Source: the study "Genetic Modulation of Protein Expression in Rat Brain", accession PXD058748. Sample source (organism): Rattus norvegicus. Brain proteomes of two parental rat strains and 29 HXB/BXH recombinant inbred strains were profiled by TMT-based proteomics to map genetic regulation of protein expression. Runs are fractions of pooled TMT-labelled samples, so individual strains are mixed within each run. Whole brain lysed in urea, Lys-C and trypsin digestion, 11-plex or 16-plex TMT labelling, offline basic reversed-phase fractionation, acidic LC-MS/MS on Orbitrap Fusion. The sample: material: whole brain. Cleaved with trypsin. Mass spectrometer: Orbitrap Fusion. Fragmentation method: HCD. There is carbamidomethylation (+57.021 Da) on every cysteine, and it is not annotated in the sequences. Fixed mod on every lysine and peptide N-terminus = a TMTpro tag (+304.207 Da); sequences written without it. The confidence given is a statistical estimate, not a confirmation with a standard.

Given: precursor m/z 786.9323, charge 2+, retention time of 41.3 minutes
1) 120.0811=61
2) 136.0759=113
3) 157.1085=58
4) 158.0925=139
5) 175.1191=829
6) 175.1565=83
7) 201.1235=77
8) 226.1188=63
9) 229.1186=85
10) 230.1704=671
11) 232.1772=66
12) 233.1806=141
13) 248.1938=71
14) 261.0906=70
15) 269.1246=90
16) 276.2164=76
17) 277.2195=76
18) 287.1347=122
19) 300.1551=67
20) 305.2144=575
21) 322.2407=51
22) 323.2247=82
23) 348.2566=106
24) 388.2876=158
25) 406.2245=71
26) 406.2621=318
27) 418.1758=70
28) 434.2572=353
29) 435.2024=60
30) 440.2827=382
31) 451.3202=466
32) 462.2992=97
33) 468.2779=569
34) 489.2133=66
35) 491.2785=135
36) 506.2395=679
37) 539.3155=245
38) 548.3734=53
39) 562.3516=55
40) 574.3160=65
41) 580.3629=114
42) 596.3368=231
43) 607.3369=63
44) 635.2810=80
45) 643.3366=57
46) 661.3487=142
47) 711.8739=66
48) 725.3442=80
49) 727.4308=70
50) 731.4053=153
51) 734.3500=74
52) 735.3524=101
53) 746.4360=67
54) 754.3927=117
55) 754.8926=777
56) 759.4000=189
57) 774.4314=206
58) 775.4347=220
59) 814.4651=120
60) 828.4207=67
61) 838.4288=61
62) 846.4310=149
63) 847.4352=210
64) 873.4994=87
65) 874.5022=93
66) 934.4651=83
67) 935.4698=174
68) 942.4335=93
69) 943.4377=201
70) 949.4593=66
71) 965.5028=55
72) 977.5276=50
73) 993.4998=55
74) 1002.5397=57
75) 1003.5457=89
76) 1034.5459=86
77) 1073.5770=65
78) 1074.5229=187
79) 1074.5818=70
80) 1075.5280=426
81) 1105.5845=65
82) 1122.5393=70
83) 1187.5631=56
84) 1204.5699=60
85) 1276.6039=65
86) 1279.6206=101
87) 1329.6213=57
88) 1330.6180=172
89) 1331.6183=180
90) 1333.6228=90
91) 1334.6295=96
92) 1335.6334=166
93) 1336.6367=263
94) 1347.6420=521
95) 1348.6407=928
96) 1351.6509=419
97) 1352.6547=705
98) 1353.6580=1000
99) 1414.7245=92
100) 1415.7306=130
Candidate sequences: {"YAGYSFEK": 0.99}
PTMs: only the fixed ones
Calculated mass: 1571.8481 Da
Mass error: +1.2 ppm
Measured neutral mass: 1571.850 Da
Explained peaks:
- F immonium, 120.0811
- Y immonium, 136.0759
- cleaved tag, 305.2144
- a(1)+, 440.2827
- y(1)+, 451.3202
- b(1)+, 468.2779
- b(2)+, 539.3155
- y(2)-H2O+, 562.3516
- y(2)+, 580.3629
- b(3)+, 596.3368
- y(3)+, 727.4308
- a(4)+, 731.4053
- b(4)+, 759.4000
- y(4)+, 814.4651
- b(5)-H2O+, 828.4207
- b(5)+, 846.4310
- a(6)+, 965.5028
- y(5)+, 977.5276
- b(6)+, 993.4998
- y(6)+, 1034.5459
- y(7)+, 1105.5845
- b(7)+, 1122.5393
Likely co-fragmented peptide: EGM(ox)SIVEAMER, charge 2, m/z 786.39; its peaks: y(1)+ 175.1191, y(3)+ 435.2024, b(2)+ 491.2785, y(4)+ 506.2395, y(5)+ 635.2810, b(4)+ 725.3442, y(6)+ 734.3500, b(5)+ 838.4288, y(7)+ 847.4352, y(8)+ 934.4651